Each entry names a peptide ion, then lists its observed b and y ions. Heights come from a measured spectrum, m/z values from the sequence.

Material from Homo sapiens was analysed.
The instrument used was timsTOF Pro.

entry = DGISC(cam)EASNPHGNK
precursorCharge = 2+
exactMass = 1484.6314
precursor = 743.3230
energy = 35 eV
ProductMz,intensity,Annotation
286.140,999,b3
533.202,666,b5
552.289,754,y5
662.245,676,b6
666.332,960,y6
733.282,323,b7
753.364,960,y7
824.401,833,y8
953.444,470,y9
1113.474,960,y10
1168.469,548,b11
1200.506,823,y11
1313.590,225,y12

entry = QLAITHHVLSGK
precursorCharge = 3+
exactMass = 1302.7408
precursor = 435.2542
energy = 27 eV
ProductMz,intensity,Annotation
204.134,488,y2
242.150,447,b2
291.166,688,y3
389.222,652,y7++
404.250,423,y4
439.746,746,y8++
496.288,576,y9++
503.319,223,y5
527.319,165,b5
531.806,517,y10++
588.348,770,y11++
640.378,999,y6
777.437,699,y7
801.437,300,b7
878.484,588,y8
991.568,658,y9

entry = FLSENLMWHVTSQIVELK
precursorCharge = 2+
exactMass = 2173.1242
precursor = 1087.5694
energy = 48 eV
ProductMz,intensity,Annotation
389.239,666,y3
488.308,306,y4
591.277,999,b5
704.361,866,b6
1257.609,733,b10

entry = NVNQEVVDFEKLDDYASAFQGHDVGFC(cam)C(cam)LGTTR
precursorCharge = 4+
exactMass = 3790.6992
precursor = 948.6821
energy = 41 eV
ProductMz,intensity,Annotation
328.162,999,b3
434.236,548,y4
585.263,464,b5
684.331,405,b6
711.816,659,y12++
783.400,548,b7
867.381,783,y7
877.891,673,y15++
913.409,327,y16++
940.439,705,b16++
956.925,418,y17++
1014.450,829,y8
1071.471,359,y9
1073.975,751,y19++
1170.539,163,y10
1189.002,568,y21++
1245.544,483,y22++
1285.566,561,y11
1422.625,849,y12

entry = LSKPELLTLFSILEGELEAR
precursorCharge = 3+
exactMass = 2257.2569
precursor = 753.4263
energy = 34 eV
ProductMz,intensity,Annotation
246.156,994,y2
488.283,358,y4
498.310,626,b9++
571.845,540,b10++
617.325,424,y5
668.398,333,b6
671.903,565,b12++
674.347,782,y6
728.445,383,b13++
781.482,232,b7
803.389,797,y7
882.529,494,b8
916.473,999,y8
995.614,237,b9
1029.557,242,y9
1029.578,449,y18++
1116.589,308,y10
1142.682,318,b10
1229.714,419,b11
1263.658,419,y11
1342.798,288,b12
1376.742,555,y12

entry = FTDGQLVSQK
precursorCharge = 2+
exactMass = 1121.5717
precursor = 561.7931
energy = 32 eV
ProductMz,intensity,Annotation
362.203,999,y3
461.272,690,y4
549.230,753,b5
574.356,698,y5
702.414,293,y6
759.436,436,y7
848.415,587,b8
874.463,785,y8
975.511,516,y9

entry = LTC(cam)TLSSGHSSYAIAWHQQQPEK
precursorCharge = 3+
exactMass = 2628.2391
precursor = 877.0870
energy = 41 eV
ProductMz,intensity,Annotation
215.139,534,b2
373.208,547,y3
447.725,910,y7++
476.217,554,b4
566.259,719,b11++
576.283,807,y9++
589.301,356,b5
629.325,622,y5
749.875,445,y12++
757.384,561,y6
836.908,630,y14++
894.443,568,y7
905.437,534,y15++
936.939,581,b17++
957.446,759,b9
977.464,547,y17++
1044.478,301,b10
1064.997,637,b19++
1077.522,472,y19++
1080.522,739,y8
1128.046,664,y20++
1129.026,814,b20++
1151.559,342,y9
1208.061,431,y21++
1242.074,581,b22++
1258.585,999,y22++
1335.680,383,y11

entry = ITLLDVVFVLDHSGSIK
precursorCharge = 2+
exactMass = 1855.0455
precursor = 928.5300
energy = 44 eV
ProductMz,intensity,Annotation
347.229,801,y3
404.250,816,y4
491.282,541,y5
556.334,534,b5
628.341,755,y6
743.368,160,y7
754.471,381,b7
856.452,999,y8
901.539,412,b8
955.521,579,y9
1000.608,351,b9
1102.589,579,y10
1201.658,374,y11
1300.726,84,y12
1415.753,480,y13

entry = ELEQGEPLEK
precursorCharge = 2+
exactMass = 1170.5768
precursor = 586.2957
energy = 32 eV
ProductMz,intensity,Annotation
276.155,335,y2
486.292,585,y4
672.356,999,y6
686.299,414,b6
800.415,188,y7
896.436,434,b8
929.457,215,y8
1042.542,329,y9

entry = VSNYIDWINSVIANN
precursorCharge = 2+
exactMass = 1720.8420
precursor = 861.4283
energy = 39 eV
ProductMz,intensity,Annotation
247.104,839,y2
301.151,625,b3
318.141,999,y3
431.225,747,y4
464.214,602,b4
577.298,374,b5
617.325,320,y6
692.325,869,b6
731.368,686,y7
844.452,648,y8
878.404,473,b7
991.488,320,b8
1030.532,427,y9
1105.531,69,b9
1145.559,442,y10
1192.563,420,b10
1258.643,465,y11
1291.632,519,b11